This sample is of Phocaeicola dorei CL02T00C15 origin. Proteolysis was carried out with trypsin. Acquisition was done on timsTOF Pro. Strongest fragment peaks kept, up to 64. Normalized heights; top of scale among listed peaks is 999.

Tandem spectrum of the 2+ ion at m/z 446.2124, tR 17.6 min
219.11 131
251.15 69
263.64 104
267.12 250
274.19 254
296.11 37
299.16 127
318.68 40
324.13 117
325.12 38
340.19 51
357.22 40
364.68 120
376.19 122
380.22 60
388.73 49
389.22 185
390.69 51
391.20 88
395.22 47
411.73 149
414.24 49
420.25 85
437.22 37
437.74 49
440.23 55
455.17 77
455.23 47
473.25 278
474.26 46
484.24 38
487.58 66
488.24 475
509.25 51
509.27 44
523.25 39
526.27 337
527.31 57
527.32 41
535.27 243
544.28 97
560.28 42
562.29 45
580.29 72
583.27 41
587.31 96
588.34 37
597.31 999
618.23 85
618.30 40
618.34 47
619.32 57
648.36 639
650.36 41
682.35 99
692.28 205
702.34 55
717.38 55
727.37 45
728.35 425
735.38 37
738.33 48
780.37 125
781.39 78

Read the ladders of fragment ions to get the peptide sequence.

The precursor at m/z 446.2124 with charge 2+ has a neutral mass of 890.410 Da.

Reading the y ions from the C-terminus, with water plus a proton (19.018) as the start:
y2 274.19: +255.17 = a gap consistent with R + V
y3 389.22: +115.03 = D
y4 526.27: +137.05 = H
y5 597.31: +71.04 = A
y6 728.35: +131.04 = M
From the final y ion to the whole peptide (MH+): 163.07 = Y

Reading, N- to C-terminus: YMAHD(255.17 Da) (unresolved stretches are given as masses).

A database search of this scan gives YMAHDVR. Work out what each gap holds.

255.17: VR, 255.170 by calculation
Total: 890.407 Da calculated, 890.410 Da from the precursor.

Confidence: confident, 99%
Explained peaks:
y4^2+ 263.64
a2 267.12
y2 274.19
y5^2+ 299.16
AHD internal 324.13
y6^2+ 364.68
y3 389.22
MAHD internal 455.17
y4-NH3 509.25
y4 526.27
y5-NH3 580.29
y5 597.31
b5 618.23
y6 728.35